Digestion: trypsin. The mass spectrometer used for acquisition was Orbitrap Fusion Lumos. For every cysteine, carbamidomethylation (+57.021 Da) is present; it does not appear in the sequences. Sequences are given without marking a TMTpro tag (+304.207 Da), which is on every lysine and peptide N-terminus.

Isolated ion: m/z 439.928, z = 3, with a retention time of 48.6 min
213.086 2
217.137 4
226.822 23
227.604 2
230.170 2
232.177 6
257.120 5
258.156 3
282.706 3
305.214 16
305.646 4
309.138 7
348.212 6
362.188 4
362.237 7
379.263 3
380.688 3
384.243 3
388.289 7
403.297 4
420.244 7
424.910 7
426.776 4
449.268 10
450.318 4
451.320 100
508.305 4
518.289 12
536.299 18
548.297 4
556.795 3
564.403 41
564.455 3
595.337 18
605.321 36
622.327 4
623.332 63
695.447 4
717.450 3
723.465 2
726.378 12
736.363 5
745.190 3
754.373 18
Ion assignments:
  451.320 y1 +K
  564.403 y2 +L
  282.706 y2++
  695.447 y3 +M
  362.237 b1 +G
  449.268 b2 +S
  536.299 b3 +S
  623.332 b4 +S
  754.373 b5 +M
  518.289 b3-H2O
  605.321 b4-H2O
  736.363 b5-H2O
  508.305 a3
  595.337 a4
  726.378 a5
  305.214 whole tag
Possible sequences:
1. GSSSMLK (99%)
Matched intensity: 74%
Precursor neutral mass: 1316.762 Da